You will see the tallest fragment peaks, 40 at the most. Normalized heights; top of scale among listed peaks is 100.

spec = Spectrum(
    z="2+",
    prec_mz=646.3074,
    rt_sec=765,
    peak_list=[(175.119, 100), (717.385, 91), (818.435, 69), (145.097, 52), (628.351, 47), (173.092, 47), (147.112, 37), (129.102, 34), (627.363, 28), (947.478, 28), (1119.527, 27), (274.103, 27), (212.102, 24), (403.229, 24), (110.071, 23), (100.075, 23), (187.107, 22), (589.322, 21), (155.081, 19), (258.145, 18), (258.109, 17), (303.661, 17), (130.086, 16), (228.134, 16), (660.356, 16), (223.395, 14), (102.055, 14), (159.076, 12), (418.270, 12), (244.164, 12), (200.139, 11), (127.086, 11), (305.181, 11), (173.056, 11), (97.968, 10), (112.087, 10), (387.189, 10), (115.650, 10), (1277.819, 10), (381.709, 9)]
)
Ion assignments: E immonium 102.055, R-NH3 immonium 112.087, a2 145.097, b2-H2O 155.081, TG internal 159.076, GD internal 173.056, b2 173.092, y1 175.119, b3-H2O 212.102, AK[Carboxymethyl] internal 258.145, TGD internal 274.103, y3 403.229, y6 717.385, y7 818.435, y8 947.478, y10 1119.527
Assignment: ATGDETGAK[Carboxymethyl]VER
Assignment confidence: 0.75

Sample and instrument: Organisms in this study: Caenorhabditis elegans and Homo sapiens. Digestion enzyme: trypsin. MS2 spectra: HCD, acquired on Q Exactive HF.